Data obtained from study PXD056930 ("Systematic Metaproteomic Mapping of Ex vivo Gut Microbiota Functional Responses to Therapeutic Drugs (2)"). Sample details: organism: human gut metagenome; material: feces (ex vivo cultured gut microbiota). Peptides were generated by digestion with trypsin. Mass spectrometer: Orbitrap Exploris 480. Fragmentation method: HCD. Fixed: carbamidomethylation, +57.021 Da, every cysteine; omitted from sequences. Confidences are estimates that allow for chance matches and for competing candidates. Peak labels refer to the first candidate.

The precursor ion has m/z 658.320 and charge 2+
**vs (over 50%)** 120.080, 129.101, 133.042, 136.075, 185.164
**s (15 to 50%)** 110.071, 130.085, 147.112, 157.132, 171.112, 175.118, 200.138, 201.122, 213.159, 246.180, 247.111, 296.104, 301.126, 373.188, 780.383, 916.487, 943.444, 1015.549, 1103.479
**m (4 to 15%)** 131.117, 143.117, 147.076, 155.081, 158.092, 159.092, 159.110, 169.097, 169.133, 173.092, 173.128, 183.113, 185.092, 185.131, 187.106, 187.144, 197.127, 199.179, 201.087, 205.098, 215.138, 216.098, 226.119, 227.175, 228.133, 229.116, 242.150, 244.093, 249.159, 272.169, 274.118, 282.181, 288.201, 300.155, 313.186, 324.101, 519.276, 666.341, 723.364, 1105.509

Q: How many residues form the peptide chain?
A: The peptide has 12 residues.

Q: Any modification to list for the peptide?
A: None to report.

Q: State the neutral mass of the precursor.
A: From (m/z − 1.00728) × 2 we get 1314.625 Da.

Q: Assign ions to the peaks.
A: 147.112: y1, 246.180: y2, 519.276: y5, 666.341: y6, 723.364: y7, 780.383: y8, 943.444: y9, 1103.479: y10, 213.159: b2, 373.188: b3, 129.101: y1-18, 130.085: y1-17, 185.164: a2, 274.118: LC internal, 296.104: CY-28 internal, 324.101: CY internal, 120.080: imm F, 133.042: imm C(cam), 136.075: imm Y

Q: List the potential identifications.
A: VLCYGGFSADVK
P(correct): 99%

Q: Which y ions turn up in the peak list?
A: y1, y2, y5, y6, y7, y8, y9 and y10.